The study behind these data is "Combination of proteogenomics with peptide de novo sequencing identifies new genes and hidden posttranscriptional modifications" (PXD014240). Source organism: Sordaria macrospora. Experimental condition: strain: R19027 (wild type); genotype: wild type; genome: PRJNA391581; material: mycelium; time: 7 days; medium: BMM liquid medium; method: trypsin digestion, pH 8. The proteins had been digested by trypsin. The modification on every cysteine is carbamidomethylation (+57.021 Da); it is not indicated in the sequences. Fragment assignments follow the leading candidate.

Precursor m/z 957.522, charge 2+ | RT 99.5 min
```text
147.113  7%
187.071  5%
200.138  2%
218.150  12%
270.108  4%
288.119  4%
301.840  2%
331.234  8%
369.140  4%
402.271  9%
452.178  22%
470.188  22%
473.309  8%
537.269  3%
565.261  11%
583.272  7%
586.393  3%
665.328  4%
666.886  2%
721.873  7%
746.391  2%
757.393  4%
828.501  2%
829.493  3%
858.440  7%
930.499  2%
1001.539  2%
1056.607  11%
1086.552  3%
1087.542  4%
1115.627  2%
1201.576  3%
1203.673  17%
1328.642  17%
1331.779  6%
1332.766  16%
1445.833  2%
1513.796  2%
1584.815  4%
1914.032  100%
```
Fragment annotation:
147.113	y1
218.150	y2
331.234	y3
402.271	y4
473.309	y5
586.393	y6
828.501	y8
1056.607	y10
1203.673	y11
1331.779	y12
369.140	b4
470.188	b5
583.272	b6
858.440	b8
1086.552	b10
1328.642	b12
200.138	y2-H2O
452.178	b5-H2O
565.261	b6-H2O
1914.032	precursor
187.071	int GE
270.108	int GET-H2O
288.119	int GET
Hits:
- (-17.03)-QAGETIKFVENQLAALAK [confident]
Mods: cyclisation to pyroglutamate on the N-terminus | Calculated mass: 1913.0258 Da | Intensity explained: 82% | Backbone bonds with an ion: 12 of 17 | Source protein: Triosephosphate isomerase (SMACR_02004, A0A8S8ZJU5) | Location: 135-152 | Species: Sordaria macrospora | Observed mass: 1913.029 Da | Order not shown by the fragments: Q1-E4, V9-E10, N11-Q12